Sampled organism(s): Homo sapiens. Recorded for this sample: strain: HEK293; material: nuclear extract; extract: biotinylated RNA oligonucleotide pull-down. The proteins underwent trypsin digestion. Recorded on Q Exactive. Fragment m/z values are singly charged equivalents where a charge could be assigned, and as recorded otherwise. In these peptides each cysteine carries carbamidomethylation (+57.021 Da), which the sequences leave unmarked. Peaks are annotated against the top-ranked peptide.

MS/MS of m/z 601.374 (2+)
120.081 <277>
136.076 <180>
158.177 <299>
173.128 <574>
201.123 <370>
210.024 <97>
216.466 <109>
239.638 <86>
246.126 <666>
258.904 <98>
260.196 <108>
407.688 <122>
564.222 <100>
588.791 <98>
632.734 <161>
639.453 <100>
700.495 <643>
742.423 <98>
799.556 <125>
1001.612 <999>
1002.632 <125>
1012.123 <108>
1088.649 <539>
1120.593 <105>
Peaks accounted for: a2 (173.128) | b2 (201.123) | y2 (260.196) | y6 (700.495) | y7 (799.556) | y9 (1001.612) | y10 (1088.649)
Sequence: LSSDVLTLLIK, firm, 99%
Elemental formula: C55H100N12O17
Theoretical neutral mass: 1200.7329 Da
Explained intensity: 54%
Source protein: Lon protease homolog, mitochondrial (LONP1, P36776)
Residues: 691-701
Organism: Homo sapiens
Precursor neutral mass: 1200.733 Da
Order not shown by the fragments: S3-D4, L6-L9, I10-K11